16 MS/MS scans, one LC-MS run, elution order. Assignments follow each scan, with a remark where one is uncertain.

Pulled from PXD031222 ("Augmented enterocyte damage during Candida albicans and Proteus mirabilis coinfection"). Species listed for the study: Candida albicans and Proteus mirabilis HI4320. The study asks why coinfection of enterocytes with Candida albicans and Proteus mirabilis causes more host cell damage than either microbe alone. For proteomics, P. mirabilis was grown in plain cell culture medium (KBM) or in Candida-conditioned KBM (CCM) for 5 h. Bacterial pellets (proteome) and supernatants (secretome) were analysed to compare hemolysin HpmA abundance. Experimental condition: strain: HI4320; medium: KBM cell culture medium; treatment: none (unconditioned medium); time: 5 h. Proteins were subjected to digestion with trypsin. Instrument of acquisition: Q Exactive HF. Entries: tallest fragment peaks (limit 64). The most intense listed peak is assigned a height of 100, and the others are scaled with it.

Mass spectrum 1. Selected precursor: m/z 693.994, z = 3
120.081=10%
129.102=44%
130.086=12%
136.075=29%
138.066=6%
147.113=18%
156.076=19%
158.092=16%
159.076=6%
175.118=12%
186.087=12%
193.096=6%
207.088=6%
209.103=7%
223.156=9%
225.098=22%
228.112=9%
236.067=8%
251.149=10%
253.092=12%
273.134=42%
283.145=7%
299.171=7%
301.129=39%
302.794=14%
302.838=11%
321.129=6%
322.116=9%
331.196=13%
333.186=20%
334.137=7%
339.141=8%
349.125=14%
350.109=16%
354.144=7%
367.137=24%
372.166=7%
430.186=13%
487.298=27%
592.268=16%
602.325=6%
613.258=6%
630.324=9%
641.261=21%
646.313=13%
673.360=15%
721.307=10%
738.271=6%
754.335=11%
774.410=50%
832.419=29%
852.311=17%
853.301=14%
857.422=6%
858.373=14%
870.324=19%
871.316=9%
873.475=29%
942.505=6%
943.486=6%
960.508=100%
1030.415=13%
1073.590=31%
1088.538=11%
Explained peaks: 147.11 y(1) +K; 331.20 y(3) +PS; 487.30 y(4) +R; 602.33 y(5) +D; 673.36 y(6) +A; 774.41 y(7) +T; 873.48 y(8) +V; 960.51 y(9) +S; 1073.59 y(10) +L; 857.42 y(16)²⁺; 367.14 b(3) +N(deam)NH; 870.32 b(8); 129.10 y(1)-H2O; 130.09 y(1)-NH3; 942.51 y(9)-H2O; 943.49 y(9)-NH3; 349.13 b(3)-H2O; 350.11 b(3)-NH3; 738.27 b(7)-NH3; 852.31 b(8)-H2O; 853.30 b(8)-NH3; 339.14 a(3); 159.08 internal SA; 207.09 internal HS-H2O; 223.16 internal HL-CO; 225.10 internal HS; 251.15 internal HL; 253.09 internal DH
First choice: N(deam)NHSAETDHLSVTADRPSK
Confidence: 50%
Could also be: NN(deam)HSAETDHLSVTADRPSK [50%]
Precursor neutral mass: 2078.960 Da

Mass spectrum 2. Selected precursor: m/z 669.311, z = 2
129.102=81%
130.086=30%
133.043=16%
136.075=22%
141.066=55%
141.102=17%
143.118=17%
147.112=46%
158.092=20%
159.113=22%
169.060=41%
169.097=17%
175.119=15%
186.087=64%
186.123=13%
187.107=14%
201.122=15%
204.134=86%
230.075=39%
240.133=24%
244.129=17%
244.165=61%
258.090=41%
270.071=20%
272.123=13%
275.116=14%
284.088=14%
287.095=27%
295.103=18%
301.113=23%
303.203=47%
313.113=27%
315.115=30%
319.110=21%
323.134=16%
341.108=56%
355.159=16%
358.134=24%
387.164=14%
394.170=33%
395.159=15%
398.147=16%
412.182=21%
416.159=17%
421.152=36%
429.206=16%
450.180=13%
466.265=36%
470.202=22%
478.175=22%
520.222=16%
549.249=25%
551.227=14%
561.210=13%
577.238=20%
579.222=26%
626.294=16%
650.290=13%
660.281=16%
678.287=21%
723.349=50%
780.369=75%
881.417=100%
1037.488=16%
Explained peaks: 147.11 y(1) +K; 204.13 y(2) +G; 303.20 y(3) +V; 466.27 y(4) +Y; 626.29 y(5) +C(cam); 723.35 y(6) +P; 780.37 y(7) +G; 881.42 y(8) +T; 186.09 b(2) +AN; 301.11 b(3) +N(deam); 358.13 b(4) +G; 129.10 y(1)-H2O; 130.09 y(1)-NH3; 186.12 y(2)-H2O; 187.11 y(2)-NH3; 169.06 b(2)-NH3; 284.09 b(3)-NH3; 341.11 b(4)-NH3; 158.09 a(2); 201.12 internal VT; 230.08 internal NN(deam); 258.09 internal PC(cam); 272.12 internal N(deam)GV; 416.16 internal TGPC(cam); 421.15 internal PC(cam)Y; 478.18 internal GPC(cam)Y; 520.22 internal PC(cam)YV; 577.24 internal PC(cam)YVG; 133.04 immonium C(cam); 136.08 immonium Y
First choice: ANN(deam)GVTGPC(cam)YVGK
Confidence: 98%
Theoretical neutral mass: 1336.6082 Da
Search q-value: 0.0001
Precursor neutral mass: 1336.607 Da
Order not shown by the fragments: A1-N2

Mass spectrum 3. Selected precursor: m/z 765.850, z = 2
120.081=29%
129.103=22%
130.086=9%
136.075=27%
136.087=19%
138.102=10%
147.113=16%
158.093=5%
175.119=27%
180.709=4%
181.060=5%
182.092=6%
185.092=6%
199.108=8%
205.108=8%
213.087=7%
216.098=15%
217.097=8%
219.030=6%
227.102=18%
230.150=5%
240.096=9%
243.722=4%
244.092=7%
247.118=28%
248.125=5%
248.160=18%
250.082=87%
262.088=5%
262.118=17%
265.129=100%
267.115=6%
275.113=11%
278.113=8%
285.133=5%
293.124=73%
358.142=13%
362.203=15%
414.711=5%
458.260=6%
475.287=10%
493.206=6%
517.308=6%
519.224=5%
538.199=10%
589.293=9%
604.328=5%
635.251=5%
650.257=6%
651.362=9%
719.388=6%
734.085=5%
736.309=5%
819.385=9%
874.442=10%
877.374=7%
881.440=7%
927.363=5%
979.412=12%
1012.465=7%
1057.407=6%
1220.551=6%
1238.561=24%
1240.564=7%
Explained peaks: 147.11 y(1) +K; 248.16 y(2) +T; 362.20 y(3) +N; 475.29 y(4) +L; 604.33 y(5) +E; 881.44 y(7) +YN; 1012.47 y(8) +M; 1238.56 y(10) +PE; 293.12 b(2) +(+26)-EH; 519.22 b(4) +PE; 650.26 b(5) +M; 927.36 b(7) +YN; 129.10 y(1)-H2O; 130.09 y(1)-NH3; 230.15 y(2)-H2O; 458.26 y(4)-NH3; 1220.55 y(10)-H2O; 275.11 b(2)-H2O; 265.13 a(2); 199.11 internal PE-CO; 216.10 internal NT; 227.10 internal PE; 244.09 internal NE; 278.11 internal YN; 358.14 internal PEM; 538.20 internal EMYN; 635.25 internal PEMYN; 136.08 immonium Y
First choice: (+26)-EHPEMYNELNTK
Confidence: 80%
Precursor neutral mass: 1529.685 Da

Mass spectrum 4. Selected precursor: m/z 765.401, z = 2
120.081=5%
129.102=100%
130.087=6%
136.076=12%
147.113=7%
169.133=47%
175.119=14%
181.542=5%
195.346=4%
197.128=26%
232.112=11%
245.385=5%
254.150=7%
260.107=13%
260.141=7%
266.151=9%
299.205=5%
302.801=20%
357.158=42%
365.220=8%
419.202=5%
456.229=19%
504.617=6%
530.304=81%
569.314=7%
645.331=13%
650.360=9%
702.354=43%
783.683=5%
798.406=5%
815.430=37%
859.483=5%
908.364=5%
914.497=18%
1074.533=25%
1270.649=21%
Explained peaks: 175.12 y(1) +R; 530.30 y(5); 645.33 y(6) +N(deam); 702.35 y(7) +G; 815.43 y(8) +L; 914.50 y(9) +V; 1074.53 y(10) +C(cam); 1270.65 y(12) +PV; 260.14 b(2) +MK; 798.41 y(8)-NH3; 169.13 internal PV-CO; 197.13 internal PV; 232.11 internal VC(cam)-CO; 260.11 internal VC(cam); 357.16 internal PVC(cam); 456.23 internal PVC(cam)V; 569.31 internal PVC(cam)VL
First choice: MKPVC(cam)VLGN(deam)GQLGR
Confidence: 98%
Theoretical neutral mass: 1528.7854 Da
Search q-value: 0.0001
Precursor neutral mass: 1528.787 Da
Order not shown by the fragments: M1-K2, P3-V4, G10-G13

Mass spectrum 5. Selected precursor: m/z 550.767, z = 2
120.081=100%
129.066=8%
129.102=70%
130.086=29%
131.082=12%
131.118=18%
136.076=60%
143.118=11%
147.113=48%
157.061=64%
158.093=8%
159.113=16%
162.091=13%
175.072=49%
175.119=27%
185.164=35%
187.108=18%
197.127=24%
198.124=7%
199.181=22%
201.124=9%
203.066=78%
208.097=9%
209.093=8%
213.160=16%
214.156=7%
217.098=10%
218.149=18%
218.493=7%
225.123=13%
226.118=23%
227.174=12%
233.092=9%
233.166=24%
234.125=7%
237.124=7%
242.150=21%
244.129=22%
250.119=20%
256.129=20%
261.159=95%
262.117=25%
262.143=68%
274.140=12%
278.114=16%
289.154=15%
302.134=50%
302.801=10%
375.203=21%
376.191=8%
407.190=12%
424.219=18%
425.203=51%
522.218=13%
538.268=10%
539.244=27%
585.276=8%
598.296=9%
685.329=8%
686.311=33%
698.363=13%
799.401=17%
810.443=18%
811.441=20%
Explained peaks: 147.11 y(1) +K; 261.16 y(2) +N; 424.22 y(3) +Y; 539.24 y(4) +N(deam); 686.31 y(5) +F; 799.40 y(6) +L; 203.07 b(2) +SD; 302.13 b(3) +V; 129.10 y(1)-H2O; 130.09 y(1)-NH3; 244.13 y(2)-NH3; 407.19 y(3)-NH3; 522.22 y(4)-NH3; 175.07 a(2); 274.14 a(3); 185.16 internal VL-CO; 213.16 internal VL; 250.12 internal YN-CO; 278.11 internal YN; 120.08 immonium F; 136.08 immonium Y
First choice: SDVLFN(deam)YNK
Confidence: 50%
Could also be: SDVLFNYN(deam)K [45%]
Precursor neutral mass: 1099.519 Da

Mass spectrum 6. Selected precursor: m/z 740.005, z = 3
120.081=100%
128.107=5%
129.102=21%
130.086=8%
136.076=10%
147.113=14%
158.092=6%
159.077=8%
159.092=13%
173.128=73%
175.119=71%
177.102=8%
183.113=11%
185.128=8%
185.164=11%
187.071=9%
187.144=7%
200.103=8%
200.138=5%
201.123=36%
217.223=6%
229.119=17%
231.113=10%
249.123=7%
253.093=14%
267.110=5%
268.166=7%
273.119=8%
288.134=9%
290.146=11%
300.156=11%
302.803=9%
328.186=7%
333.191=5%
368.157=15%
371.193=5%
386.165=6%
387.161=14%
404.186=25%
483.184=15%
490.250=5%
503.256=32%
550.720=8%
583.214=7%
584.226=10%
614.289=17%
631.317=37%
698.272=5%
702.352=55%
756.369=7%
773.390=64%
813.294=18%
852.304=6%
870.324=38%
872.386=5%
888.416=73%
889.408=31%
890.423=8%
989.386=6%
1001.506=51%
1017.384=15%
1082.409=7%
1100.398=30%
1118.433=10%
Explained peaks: 175.12 y(1) +R; 290.15 y(2) +D; 404.19 y(3) +N; 503.26 y(4) +V; 631.32 y(5) +Q; 702.35 y(6) +A; 773.39 y(7) +A; 888.42 y(8) +D; 1001.51 y(9) +L; 368.16 b(3) +TEH; 483.18 b(4) +D; 584.23 b(5) +T; 698.27 b(6) +N; 813.29 b(7) +N(deam); 870.32 b(8) +G; 1017.38 b(9) +F; 1118.43 b(10) +T; 158.09 y(1)-NH3; 273.12 y(2)-NH3; 387.16 y(3)-NH3; 614.29 y(5)-NH3; 756.37 y(7)-NH3; 852.30 b(8)-H2O; 550.72 b(10)-H2O²⁺; 159.08 internal DA-CO; 173.13 internal TV-CO; 183.11 internal TV-H2O; 187.07 internal DA; 200.10 internal AQ; 201.12 internal TV; 229.12 internal LD; 231.11 internal FT-H2O; 249.12 internal FT; 253.09 internal HD; 267.11 internal EH; 300.16 internal LDA; 328.19 internal VLD; 371.19 internal LDAA; 386.17 internal DAAQ; 120.08 immonium F
First choice: TEHDTNN(deam)GFTVLDAAQVNDR
Confidence: 98%
Theoretical neutral mass: 2216.9934 Da
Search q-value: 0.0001
Precursor neutral mass: 2216.993 Da
Order not shown by the fragments: T1-H3

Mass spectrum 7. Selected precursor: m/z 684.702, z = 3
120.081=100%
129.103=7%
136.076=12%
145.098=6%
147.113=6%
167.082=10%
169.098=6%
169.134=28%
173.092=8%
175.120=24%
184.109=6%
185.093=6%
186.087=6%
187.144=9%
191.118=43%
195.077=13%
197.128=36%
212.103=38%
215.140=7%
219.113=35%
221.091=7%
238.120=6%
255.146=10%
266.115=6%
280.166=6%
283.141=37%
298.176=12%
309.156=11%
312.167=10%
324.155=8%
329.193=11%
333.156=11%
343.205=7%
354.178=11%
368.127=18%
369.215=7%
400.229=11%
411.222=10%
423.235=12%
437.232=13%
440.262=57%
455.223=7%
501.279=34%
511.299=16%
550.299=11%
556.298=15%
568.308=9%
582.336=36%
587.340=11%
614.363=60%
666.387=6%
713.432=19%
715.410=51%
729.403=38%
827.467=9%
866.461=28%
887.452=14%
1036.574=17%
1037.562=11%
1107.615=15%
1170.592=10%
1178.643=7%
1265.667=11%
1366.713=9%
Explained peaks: 175.12 y(1) +R; 329.19 y(3) +GP; 400.23 y(4) +A; 501.28 y(5) +T; 614.36 y(6) +I; 713.43 y(7) +V; 827.47 y(8) +N; 1170.59 y(11) +DNN; 215.14 b(2) +LT; 255.15 y(2)-NH3; 312.17 y(3)-NH3; 1037.56 y(10)-H2O; 197.13 b(2)-H2O; 298.18 b(3)-H2O; 369.22 b(4)-H2O; 568.31 b(7)-H2O; 187.14 a(2); 411.22 internal PVVD
First choice: LTTAAGAPVVDNNNVITAGPR with an M+1 precursor
Confidence: 90%
Theoretical neutral mass: 2050.0807 Da
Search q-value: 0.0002
Precursor neutral mass: 2051.084 Da (M+1 peak)
Order not shown by the fragments: L1-T2, T3-V10, D11-N13, G19-P20

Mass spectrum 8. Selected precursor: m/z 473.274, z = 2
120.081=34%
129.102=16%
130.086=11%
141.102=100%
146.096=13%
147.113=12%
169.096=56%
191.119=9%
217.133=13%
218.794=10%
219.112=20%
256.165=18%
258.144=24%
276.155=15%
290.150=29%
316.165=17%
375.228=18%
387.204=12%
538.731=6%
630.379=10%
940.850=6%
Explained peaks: 147.11 y(1) +K; 276.16 y(2) +E; 375.23 y(3) +V; 630.38 y(6) +AAL; 169.10 b(2) +(+26)-AA; 316.17 b(3) +F; 387.20 b(4) +A; 129.10 y(1)-H2O; 130.09 y(1)-NH3; 258.14 y(2)-H2O; 141.10 a(2); 191.12 internal AF-CO; 219.11 internal AF; 256.17 internal AAL; 290.15 internal AFA; 120.08 immonium F
First choice: (+26)-AAFAALVEK
Confidence: 90%
Theoretical neutral mass: 944.5331 Da
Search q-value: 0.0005
Precursor neutral mass: 944.533 Da
Order not shown by the fragments: A1-A2, A5-L6

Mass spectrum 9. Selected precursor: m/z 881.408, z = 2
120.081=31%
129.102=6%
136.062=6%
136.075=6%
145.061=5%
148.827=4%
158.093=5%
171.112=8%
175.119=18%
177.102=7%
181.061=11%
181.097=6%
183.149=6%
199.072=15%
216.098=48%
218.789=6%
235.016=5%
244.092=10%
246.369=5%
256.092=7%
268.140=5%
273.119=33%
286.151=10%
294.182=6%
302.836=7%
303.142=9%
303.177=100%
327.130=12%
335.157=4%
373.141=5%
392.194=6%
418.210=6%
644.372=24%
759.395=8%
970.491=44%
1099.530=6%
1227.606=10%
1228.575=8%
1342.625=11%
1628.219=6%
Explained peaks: 175.12 y(1) +R; 303.18 y(2) +Q; 418.21 y(3) +D; 644.37 y(5) +LL; 759.40 y(6) +D; 970.49 y(8) +PN; 1099.53 y(9) +E; 1227.61 y(11) +GA; 1342.63 y(12) +N(deam); 216.10 b(2) +SQ; 273.12 b(3) +G; 158.09 y(1)-NH3; 286.15 y(2)-NH3; 199.07 b(2)-NH3; 256.09 b(3)-NH3; 244.09 internal DQ; 327.13 internal PND; 120.08 immonium F
First choice: SQGFN(deam)GAEPNDLLDQR
Confidence: 90%
Theoretical neutral mass: 1760.7966 Da
Precursor neutral mass: 1760.801 Da
Order not shown by the fragments: S1-Q2, G6-A7, P9-N10

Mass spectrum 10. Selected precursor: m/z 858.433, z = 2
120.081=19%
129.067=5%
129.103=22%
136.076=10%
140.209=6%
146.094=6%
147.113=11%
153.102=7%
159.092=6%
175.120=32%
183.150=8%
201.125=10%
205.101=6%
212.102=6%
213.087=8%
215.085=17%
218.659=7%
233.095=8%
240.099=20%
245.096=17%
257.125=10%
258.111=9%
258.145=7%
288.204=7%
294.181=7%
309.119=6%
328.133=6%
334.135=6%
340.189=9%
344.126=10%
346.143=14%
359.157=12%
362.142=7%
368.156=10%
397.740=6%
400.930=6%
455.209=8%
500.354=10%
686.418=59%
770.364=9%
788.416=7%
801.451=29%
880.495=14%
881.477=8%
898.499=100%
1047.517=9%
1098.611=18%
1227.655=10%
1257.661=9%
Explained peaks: 175.12 y(1) +R; 288.20 y(2) +L; 500.35 y(4) +LV; 686.42 y(6) +GE; 801.45 y(7) +N(deam); 898.50 y(8) +P; 1098.61 y(10) +SL; 233.10 b(2) +MT; 362.14 b(3) +E; 880.50 y(8)-H2O; 881.48 y(8)-NH3; 215.09 b(2)-H2O; 344.13 b(3)-H2O; 205.10 a(2); 201.13 internal SL; 213.09 internal PN(deam); 240.10 internal EQ-H2O; 257.13 internal QQ; 258.11 internal EQ; 359.16 internal TEQ
First choice: MTEQQSLPN(deam)GELVLR
Confidence: 99%
Theoretical neutral mass: 1714.8560 Da
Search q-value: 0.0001
Precursor neutral mass: 1714.851 Da
Order not shown by the fragments: M1-T2, S6-L7, G10-E11, L12-V13

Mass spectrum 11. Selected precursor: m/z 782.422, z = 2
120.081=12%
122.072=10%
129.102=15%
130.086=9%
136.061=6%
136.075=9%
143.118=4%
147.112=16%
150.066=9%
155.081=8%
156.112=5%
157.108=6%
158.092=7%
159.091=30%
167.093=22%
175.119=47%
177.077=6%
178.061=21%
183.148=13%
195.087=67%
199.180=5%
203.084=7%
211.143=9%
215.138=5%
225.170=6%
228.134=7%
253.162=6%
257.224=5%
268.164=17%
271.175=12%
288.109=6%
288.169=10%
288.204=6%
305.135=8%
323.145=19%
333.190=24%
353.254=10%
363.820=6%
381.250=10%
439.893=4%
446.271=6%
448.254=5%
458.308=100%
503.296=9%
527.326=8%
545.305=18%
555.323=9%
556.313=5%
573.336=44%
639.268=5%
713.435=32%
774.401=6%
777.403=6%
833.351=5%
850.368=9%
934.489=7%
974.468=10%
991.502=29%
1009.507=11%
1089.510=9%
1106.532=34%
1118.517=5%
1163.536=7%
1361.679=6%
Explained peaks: 175.12 y(1) +R; 288.20 y(2) +L; 458.31 y(4) +GL; 573.34 y(5) +N(deam); 934.49 y(8) +FVD; 777.40 b(6); 991.50 b(8) +VD; 1106.53 b(9) +N(deam); 1163.54 b(10) +G; 157.11 y(1)-H2O; 158.09 y(1)-NH3; 271.18 y(2)-NH3; 556.31 y(5)-NH3; 253.16 b(2)-NH3; 974.47 b(8)-NH3; 1089.51 b(9)-NH3; 120.08 immonium F
First choice: RLTC(cam)VFVDN(deam)GLLR
Confidence: 99%
Theoretical neutral mass: 1562.8239 Da
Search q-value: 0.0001
Precursor neutral mass: 1562.829 Da
Order not shown by the fragments: R1-V5, V7-D8

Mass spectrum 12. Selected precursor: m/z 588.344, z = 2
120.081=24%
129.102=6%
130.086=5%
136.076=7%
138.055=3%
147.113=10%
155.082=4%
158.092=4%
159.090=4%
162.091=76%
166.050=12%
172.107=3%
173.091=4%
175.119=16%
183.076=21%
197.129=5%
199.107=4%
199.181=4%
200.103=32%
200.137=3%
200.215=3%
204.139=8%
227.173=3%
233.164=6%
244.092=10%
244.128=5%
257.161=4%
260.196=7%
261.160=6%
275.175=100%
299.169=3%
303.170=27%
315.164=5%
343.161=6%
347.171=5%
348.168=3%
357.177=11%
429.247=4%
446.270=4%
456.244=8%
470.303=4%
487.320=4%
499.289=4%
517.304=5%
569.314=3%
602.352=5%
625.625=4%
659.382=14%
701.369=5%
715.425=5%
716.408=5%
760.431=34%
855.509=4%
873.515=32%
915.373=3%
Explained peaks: 175.12 y(1) +R; 446.27 y(4) +TAV; 760.43 y(8); 873.52 y(9) +L; 303.17 b(2) +(+26)-LY; 517.30 b(4) +LT; 659.38 b(6) +AA; 158.09 y(1)-NH3; 257.16 y(2)-NH3; 429.25 y(4)-NH3; 855.51 y(9)-H2O; 499.29 b(4)-H2O; 275.18 a(2); 155.08 internal TA-H2O; 173.09 internal TA; 244.13 internal TAA; 315.16 internal TAAA; 136.08 immonium Y
First choice: (+26)-LYLTAAATAVR
Confidence: 85%
Theoretical neutral mass: 1174.6710 Da
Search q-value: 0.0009
Precursor neutral mass: 1174.673 Da
Order not shown by the fragments: L1-Y2, T8-V10

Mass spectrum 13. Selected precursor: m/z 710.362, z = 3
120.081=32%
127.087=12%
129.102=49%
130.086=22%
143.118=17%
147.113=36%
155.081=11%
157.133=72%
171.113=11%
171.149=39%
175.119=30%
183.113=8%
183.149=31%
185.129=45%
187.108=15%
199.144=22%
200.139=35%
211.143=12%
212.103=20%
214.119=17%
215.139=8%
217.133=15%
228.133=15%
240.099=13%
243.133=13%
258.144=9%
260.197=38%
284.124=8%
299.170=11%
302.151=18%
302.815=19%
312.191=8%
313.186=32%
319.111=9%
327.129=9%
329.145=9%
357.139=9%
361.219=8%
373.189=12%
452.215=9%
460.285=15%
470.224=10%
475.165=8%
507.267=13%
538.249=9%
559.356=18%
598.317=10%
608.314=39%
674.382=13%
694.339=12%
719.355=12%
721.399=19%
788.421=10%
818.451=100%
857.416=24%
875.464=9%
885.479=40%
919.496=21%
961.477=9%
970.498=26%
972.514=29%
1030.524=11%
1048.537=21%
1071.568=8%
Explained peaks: 147.11 y(1) +K; 260.20 y(2) +I; 719.36 y(7); 961.48 y(9) +EI; 857.42 y(16)²⁺; 171.11 b(2) +IG; 129.10 y(1)-H2O; 130.09 y(1)-NH3; 258.14 y(5)-H2O²⁺; 143.12 a(2); 120.08 immonium F
First choice: IGPFC(cam)VIGSHVEIGEGTDIK with an M+1 precursor
Confidence: 75%
Precursor neutral mass: 2128.064 Da (M+1 peak)

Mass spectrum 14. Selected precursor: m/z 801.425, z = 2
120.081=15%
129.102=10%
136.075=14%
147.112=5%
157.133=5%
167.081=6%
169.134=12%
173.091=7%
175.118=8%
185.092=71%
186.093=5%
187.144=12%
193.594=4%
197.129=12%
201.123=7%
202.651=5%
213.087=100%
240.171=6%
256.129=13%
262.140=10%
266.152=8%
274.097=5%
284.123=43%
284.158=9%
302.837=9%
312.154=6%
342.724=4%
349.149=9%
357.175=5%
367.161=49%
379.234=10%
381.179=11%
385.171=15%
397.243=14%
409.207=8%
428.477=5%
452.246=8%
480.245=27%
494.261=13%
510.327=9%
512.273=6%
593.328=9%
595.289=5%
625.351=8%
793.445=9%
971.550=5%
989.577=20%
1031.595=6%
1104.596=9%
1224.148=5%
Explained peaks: 147.11 y(1) +K; 262.14 y(2) +D; 409.21 y(3) +F; 480.25 y(4) +A; 593.33 y(5) +I; 793.45 y(7) +SL; 1104.60 y(10) +DPV; 213.09 b(2) +(+26)-DA; 284.12 b(3) +A; 385.17 b(4) +T; 129.10 y(1)-H2O; 971.55 y(9)-H2O; 367.16 b(4)-H2O; 185.09 a(2); 256.13 a(3); 357.18 a(4); 169.13 internal PV-CO; 173.09 internal AT; 197.13 internal PV; 201.12 internal SL; 266.15 internal PVS-H2O; 284.16 internal PVS; 312.15 internal DPV; 397.24 internal PVSL; 510.33 internal PVSLI; 120.08 immonium F
First choice: (+26)-DAATIDPVSLIAFDK
Confidence: 90%
Theoretical neutral mass: 1600.8348 Da
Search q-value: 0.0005
Precursor neutral mass: 1600.835 Da
Order not shown by the fragments: D1-A2, D6-V8, S9-L10

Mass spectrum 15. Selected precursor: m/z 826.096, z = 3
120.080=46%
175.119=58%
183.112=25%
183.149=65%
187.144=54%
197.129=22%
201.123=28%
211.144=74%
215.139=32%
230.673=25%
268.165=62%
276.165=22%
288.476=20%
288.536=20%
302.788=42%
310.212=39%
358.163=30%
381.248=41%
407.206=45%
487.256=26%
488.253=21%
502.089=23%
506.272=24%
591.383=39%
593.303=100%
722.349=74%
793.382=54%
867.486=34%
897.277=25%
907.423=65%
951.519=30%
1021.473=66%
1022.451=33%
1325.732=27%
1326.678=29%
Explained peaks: 175.12 y(1) +R; 276.17 y(2) +T; 407.21 y(3) +M; 506.27 y(4) +V; 593.30 y(5) +S; 722.35 y(6) +E; 793.38 y(7) +A; 907.42 y(8) +N; 1021.47 y(9) +N; 211.14 b(2) +LP; 310.21 b(3) +V; 381.25 b(4) +A; 183.15 a(2); 187.14 internal TL-CO; 197.13 internal PV; 215.14 internal TL; 268.17 internal PVA; 120.08 immonium F
First choice: LPVAP(ox)LFETLEDLNNAESVMTR with an M+1 precursor
Confidence: 70%
Precursor neutral mass: 2475.266 Da (M+1 peak)

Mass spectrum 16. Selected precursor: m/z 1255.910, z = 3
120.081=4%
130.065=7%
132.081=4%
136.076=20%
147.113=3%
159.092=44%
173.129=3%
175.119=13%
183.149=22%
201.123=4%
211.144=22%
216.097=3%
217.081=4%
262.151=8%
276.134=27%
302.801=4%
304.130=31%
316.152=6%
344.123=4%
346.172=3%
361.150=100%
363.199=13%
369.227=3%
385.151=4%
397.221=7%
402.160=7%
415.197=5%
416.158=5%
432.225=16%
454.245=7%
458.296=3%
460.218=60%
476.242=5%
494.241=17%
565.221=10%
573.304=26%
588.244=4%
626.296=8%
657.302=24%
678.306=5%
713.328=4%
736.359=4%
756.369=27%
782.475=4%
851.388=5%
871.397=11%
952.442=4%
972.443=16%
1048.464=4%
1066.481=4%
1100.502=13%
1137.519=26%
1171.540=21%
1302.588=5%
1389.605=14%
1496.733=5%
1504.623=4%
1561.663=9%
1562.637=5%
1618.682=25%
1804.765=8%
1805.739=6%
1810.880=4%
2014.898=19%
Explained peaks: 175.12 y(1) +R; 262.15 y(2) +S; 363.20 y(3) +T; 494.24 y(4) +M; 657.30 y(5) +Y; 756.37 y(6) +V; 871.40 y(7) +D; 972.44 y(8) +T; 1100.50 y(9) +Q; 1171.54 y(10) +A; 1302.59 y(11) +M; 1389.61 y(12) +S; 1504.62 y(13) +D; 1561.66 y(14) +G; 1618.68 y(15) +G; 1804.77 y(16) +W; 2014.90 y(18) +PL; 304.13 b(2) +(+26)-NY; 361.15 b(3) +G; 460.22 b(4) +V; 573.30 b(5) +I; 736.36 b(6) +Y; 851.39 b(7) +D; 952.44 b(8) +T; 1066.48 b(9) +N; 1137.52 b(10) +A; 346.17 y(3)-NH3; 344.12 b(3)-NH3; 1048.46 b(9)-H2O; 276.13 a(2); 432.23 a(4); 183.15 internal LP-CO; 211.14 internal LP; 216.10 internal TN; 217.08 internal DT; 316.15 internal TDV; 397.22 internal PLW; 402.16 internal DTNA; 416.16 internal WGGD; 454.25 internal PLWG; 626.30 internal PLWGGD; 136.08 immonium Y; 159.09 immonium W
First choice: (+26)-NYGVIYDTNAWTDVLPLWGGDSMAQTDVYMTSR
Confidence: 90%
Theoretical neutral mass: 3764.7127 Da
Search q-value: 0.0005
Precursor neutral mass: 3764.708 Da
Order not shown by the fragments: N1-Y2, W11-L15, P16-L17